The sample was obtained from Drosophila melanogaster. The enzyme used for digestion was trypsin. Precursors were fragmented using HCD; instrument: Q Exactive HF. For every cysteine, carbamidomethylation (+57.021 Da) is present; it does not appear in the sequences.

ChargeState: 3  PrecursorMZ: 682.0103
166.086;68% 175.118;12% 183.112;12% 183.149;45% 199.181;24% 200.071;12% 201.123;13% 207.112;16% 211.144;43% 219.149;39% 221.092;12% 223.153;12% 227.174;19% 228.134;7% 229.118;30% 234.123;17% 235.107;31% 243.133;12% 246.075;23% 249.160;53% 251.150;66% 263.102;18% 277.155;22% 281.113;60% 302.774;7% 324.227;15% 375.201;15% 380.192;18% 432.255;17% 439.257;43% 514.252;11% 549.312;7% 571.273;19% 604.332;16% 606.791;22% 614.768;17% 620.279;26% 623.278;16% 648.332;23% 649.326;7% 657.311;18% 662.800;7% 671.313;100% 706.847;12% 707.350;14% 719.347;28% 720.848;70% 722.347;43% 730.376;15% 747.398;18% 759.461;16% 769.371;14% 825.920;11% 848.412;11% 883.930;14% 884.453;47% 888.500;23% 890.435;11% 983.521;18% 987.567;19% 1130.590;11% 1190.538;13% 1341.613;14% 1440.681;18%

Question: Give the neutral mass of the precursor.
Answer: Neutral mass: 2043.009 Da; formula: (m/z − 1.00728) × 3.

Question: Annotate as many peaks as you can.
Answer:
166.086  y_1
281.113  y_2
604.332  y_5
251.150  b_2
380.192  b_3
623.278  b_5
722.347  b_6
890.435  b_8
514.252  b_9^2+
571.273  b_10^2+
606.791  b_11^2+
1341.613  b_12
671.313  b_12^2+
1440.681  b_13
720.848  b_13^2+
769.371  b_14^2+
825.920  b_15^2+
263.102  y_2-H2O
662.800  b_12-NH3^2+
223.153  a_2
183.149  internal-PL-CO
199.181  internal-LL-CO
201.123  internal-EV-CO
211.144  internal-PL
227.174  internal-LL
229.118  internal-EV
324.227  internal-PLL
439.257  internal-EVPL
620.279  internal-PAHNAE

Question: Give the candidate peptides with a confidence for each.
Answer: LHEQDVPAHNAEVPLLDF
Chance of being right: 99%
Competing matches: none

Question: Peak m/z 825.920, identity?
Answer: The m/z 825.920 peak is b_15^2+, meaning the first 15 residues (LHEQDVPAHNAEVPL), charge 2+.

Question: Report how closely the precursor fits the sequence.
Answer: Since the calculated m/z is 682.0093, the error works out to +1.4 ppm.

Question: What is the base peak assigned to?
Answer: At m/z 671.313: b_12^2+, corresponding to the first 12 residues (LHEQDVPAHNAE), charge 2+.